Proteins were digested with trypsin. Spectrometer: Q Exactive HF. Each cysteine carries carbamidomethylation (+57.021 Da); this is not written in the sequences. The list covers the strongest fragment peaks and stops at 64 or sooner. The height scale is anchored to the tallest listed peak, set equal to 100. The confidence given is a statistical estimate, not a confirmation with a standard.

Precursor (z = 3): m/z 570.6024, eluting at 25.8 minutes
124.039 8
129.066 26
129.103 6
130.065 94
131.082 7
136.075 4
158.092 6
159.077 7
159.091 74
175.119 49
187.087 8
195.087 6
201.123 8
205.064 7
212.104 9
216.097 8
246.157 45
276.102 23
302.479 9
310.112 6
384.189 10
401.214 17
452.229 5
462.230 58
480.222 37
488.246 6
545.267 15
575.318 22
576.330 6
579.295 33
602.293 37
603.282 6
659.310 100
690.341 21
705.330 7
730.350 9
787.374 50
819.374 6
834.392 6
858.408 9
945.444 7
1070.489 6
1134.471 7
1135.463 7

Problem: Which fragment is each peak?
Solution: 659.310 (y7); 159.091 (imm W); 462.230 (b9^2); 787.374 (y9); 175.119 (y1); 602.293 (y6); 480.222 (b5); 579.295 (b6); 129.066 (int. AG); 401.214 (y3); 545.267 (y5); 384.189 (y3-NH3); 730.350 (y8); 858.408 (y10); 216.097 (int. SAG); 131.082 (int. SA-CO); 159.077 (int. SA); 945.444 (y11); 158.092 (y1-NH3); 488.246 (y4); 834.392 (b8-H2O); 195.087 (b2); 310.112 (b3); 452.229 (a5)

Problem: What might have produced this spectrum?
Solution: {"GHDAVVWSAGAGGGSPER": "secure, 99%"}